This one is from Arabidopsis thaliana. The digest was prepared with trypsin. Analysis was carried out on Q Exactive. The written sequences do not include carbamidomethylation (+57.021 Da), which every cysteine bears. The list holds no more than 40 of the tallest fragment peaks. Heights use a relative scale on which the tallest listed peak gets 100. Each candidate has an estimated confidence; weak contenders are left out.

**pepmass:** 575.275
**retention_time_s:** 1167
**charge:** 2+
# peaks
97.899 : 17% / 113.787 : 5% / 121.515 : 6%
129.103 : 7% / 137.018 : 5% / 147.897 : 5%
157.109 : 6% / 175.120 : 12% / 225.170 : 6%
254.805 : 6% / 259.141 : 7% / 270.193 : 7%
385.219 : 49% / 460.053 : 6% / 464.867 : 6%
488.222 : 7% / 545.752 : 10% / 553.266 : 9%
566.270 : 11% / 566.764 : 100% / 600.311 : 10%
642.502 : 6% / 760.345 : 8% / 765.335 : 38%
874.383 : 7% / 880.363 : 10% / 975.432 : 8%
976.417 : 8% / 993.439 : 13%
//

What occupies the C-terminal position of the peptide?
Arginine (R)

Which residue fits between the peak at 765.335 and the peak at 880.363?
A gap of 115.028 fits aspartate (D), residue mass 115.027.

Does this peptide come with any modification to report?
No, there is none to report.

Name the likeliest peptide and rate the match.
* RLDSAGCNTR	secure, 99%

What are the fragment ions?
157.109 y(1)-H2O
175.120 y(1)
259.141 y(2)-NH3
270.193 b(2)
385.219 b(3)
488.222 b(9)++
566.270 precursor-H2O++
566.764 precursor-NH3++
600.311 b(6)
760.345 b(7)
765.335 y(7)
874.383 b(8)
880.363 y(8)
975.432 b(9)
976.417 y(9)-NH3
993.439 y(9)

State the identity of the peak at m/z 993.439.
m/z 993.439 is labelled y(9), which refers to the last 9 residues (LDSAGCNTR), charge 1+.